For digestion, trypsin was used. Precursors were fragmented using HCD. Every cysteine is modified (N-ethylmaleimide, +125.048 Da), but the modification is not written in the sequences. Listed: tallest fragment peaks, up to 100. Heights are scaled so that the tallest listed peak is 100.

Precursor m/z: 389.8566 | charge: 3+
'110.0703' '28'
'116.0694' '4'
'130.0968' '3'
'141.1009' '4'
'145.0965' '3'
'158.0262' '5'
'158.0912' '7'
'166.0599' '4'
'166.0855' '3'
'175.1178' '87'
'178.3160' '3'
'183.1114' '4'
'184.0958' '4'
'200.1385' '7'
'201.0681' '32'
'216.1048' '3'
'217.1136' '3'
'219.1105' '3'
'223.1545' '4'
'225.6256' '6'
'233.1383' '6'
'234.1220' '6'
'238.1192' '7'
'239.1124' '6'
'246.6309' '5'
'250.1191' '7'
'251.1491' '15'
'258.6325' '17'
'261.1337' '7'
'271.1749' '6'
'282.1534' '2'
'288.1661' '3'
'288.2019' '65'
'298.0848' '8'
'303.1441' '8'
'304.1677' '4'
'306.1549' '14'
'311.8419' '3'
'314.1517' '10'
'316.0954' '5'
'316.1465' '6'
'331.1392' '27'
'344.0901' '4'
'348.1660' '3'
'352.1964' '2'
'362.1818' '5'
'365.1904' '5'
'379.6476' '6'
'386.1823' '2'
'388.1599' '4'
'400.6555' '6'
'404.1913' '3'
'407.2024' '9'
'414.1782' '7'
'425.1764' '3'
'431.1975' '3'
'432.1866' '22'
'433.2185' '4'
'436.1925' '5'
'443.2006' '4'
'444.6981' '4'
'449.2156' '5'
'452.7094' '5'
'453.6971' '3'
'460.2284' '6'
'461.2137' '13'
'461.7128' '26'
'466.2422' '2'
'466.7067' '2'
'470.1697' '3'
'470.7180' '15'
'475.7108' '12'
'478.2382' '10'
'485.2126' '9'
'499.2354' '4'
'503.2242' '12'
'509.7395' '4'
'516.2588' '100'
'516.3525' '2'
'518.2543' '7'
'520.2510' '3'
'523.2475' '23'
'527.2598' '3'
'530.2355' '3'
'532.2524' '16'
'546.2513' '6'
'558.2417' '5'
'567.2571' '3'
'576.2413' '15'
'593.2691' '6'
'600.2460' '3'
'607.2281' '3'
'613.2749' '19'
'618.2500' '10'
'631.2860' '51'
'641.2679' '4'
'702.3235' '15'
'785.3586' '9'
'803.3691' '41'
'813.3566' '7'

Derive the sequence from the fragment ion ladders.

The precursor sits at m/z 389.8566 with charge 3+, so the neutral mass is 1166.548 Da.

y ladder as read from the C-terminus, with water plus a proton (19.018) as the base:
y1 175.1178: +156.1000 = R
y2 288.2019: +113.0841 = L/I
y3 516.2588: +228.0569 = C(+125.05)
y4 631.2860: +115.0272 = D
y5 702.3235: +71.0375 = A
y6 803.3691: +101.0456 = T
Whole peptide (MH+) minus the last y ion: 364.19 = a gap of unknown composition

b-ion series, N-terminus onward, starting at 1.007 (a proton):
b 365.1904: +364.1831 = a gap of unknown composition
b 466.2422: +101.0518 = T

Together the steps give <364.1831>TADCLR, with each open stretch written as its mass. Read L as L or I.

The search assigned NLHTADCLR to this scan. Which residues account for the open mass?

364.1831 Da is NLH, whose residues add up to 364.186.
Its calculated mass is 1166.550 Da, and the precursor gives 1166.548.

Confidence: high, 99%
Peak labels: y(3) (516.2588); y(1) (175.1178); y(2) (288.2019); y(4) (631.2860); y(6) (803.3691); H immonium (110.0703); y(7)-18^2+ (461.7128); y(4)-18 (613.2749); y(3)^2+ (258.6325); internal LH (251.1491); y(7)^2+ (470.7180); y(5) (702.3235); y(6)-18 (785.3586); y(8)-18^2+ (518.2543); y(1)-17 (158.0912); y(3)-17^2+ (250.1191); a(2) (200.1385); internal HT (239.1124); y(4)^2+ (316.1465); y(2)-17 (271.1749); internal DC-28 (316.0954); b(3) (365.1904); b(4)-17 (449.2156); y(3)-17 (499.2354); internal DC (344.0901); internal LH-28 (223.1545); y(8)^2+ (527.2598); b(5)-17 (520.2510); internal HTAD (425.1764); b(3)-17 (348.1660); internal LHT (352.1964); b(4) (466.2422)